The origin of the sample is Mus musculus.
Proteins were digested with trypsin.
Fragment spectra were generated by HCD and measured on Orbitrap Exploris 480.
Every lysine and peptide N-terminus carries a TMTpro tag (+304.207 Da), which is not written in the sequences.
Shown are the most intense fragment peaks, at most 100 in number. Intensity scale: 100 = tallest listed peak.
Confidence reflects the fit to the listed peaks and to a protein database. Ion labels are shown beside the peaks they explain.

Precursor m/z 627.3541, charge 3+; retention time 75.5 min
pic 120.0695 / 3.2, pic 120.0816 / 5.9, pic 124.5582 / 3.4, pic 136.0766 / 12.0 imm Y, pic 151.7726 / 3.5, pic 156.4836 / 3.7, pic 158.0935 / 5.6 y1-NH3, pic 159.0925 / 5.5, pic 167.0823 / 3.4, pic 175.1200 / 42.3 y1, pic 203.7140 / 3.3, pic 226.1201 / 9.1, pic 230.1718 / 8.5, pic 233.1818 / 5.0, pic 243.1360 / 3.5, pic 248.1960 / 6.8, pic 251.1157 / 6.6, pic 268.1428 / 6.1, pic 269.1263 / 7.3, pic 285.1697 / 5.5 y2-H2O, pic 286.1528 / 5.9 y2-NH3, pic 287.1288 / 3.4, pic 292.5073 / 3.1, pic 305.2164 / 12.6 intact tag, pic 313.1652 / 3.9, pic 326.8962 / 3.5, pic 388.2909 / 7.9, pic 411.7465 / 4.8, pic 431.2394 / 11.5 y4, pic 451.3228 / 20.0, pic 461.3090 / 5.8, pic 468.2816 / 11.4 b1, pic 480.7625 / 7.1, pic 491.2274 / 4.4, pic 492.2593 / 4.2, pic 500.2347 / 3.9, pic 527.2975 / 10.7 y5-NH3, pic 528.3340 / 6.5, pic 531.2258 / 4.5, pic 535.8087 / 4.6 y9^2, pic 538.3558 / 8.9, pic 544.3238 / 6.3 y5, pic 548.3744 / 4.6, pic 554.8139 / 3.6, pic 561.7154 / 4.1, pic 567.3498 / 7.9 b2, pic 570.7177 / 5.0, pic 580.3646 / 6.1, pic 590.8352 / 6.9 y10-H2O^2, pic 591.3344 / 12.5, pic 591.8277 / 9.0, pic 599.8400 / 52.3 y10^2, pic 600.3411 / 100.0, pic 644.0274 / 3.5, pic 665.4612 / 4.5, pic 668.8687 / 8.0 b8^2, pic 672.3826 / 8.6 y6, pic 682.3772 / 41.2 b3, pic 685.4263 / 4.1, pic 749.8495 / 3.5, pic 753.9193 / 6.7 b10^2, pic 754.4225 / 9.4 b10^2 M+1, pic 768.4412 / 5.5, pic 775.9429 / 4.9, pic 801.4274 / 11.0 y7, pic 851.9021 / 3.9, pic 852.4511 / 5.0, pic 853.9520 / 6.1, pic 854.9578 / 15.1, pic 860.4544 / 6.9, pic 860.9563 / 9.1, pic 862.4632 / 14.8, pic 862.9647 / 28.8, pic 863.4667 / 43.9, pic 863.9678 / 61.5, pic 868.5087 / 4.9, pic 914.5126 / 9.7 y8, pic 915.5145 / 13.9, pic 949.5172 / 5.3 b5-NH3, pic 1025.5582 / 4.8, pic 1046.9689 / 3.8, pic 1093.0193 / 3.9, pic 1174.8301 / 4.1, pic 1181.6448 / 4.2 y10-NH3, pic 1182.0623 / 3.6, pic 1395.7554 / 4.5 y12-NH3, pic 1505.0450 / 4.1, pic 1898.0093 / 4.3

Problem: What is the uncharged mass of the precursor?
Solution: In daltons, 1879.040, from (m/z − 1.00728) × 3.

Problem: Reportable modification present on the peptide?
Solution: No, there is none to report.

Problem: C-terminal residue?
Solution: It is arginine (R).

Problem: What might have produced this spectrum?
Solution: {"YVDQRLEQLGAQR": "confident, 99%"}

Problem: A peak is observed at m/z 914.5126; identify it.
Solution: m/z 914.5126 represents y8, namely the last 8 residues (LEQLGAQR), charge 1+.

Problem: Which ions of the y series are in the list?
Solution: y1, y4, y5, y6, y7, y8, y9 and y10.